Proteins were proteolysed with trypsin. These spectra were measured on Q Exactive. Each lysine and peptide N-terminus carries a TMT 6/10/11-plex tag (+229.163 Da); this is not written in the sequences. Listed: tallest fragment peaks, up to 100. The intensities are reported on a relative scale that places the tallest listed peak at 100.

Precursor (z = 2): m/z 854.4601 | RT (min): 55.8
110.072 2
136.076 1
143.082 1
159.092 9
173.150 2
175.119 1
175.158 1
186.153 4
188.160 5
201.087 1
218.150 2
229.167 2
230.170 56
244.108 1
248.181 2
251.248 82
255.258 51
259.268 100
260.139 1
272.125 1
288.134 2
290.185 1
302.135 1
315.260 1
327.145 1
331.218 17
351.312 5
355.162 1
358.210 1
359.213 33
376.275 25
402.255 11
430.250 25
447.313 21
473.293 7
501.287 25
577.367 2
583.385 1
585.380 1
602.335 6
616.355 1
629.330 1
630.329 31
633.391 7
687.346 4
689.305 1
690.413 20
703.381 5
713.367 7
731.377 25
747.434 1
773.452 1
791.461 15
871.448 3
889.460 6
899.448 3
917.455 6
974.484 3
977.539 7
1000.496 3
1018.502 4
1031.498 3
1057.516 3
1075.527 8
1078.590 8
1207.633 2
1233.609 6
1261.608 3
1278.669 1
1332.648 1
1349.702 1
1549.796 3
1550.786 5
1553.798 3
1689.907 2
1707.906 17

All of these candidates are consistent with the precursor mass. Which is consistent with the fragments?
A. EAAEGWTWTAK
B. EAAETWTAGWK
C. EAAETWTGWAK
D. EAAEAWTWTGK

C, which is EAAETWTGWAK. Matched b and y ions per candidate: 14 for A, 16 for B, 20 for C and 10 for D.

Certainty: 99%
Ion assignments: 143.082 is internal AA, 159.092 is immonium W, 201.087 is internal AE, 230.170 is intact tag, 244.108 is internal GW, 260.139 is internal TW-CO, 272.125 is internal AAE, 288.134 is internal TW, 302.135 is internal AET, 331.218 is a(1)+, 359.213 is b(1)+, 376.275 is y(1)+, 402.255 is a(2)+, 430.250 is b(2)+, 447.313 is y(2)+, 473.293 is a(3)+, 501.287 is b(3)+, 602.335 is a(4)+, 630.329 is b(4)+, 633.391 is y(3)+, 690.413 is y(4)+, 703.381 is a(5)+, 713.367 is b(5)-H2O+, 731.377 is b(5)+, 773.452 is y(5)-H2O+, 791.461 is y(5)+, 889.460 is a(6)+, 899.448 is b(6)-H2O+, 917.455 is b(6)+, 977.539 is y(6)+, 1000.496 is b(7)-H2O+, 1018.502 is b(7)+, 1057.516 is b(8)-H2O+, 1075.527 is b(8)+, 1078.590 is y(7)+, 1207.633 is y(8)+, 1233.609 is a(9)+, 1261.608 is b(9)+, 1278.669 is y(9)+, 1332.648 is b(10)+, 1349.702 is y(10)+, 1707.906 is precursor+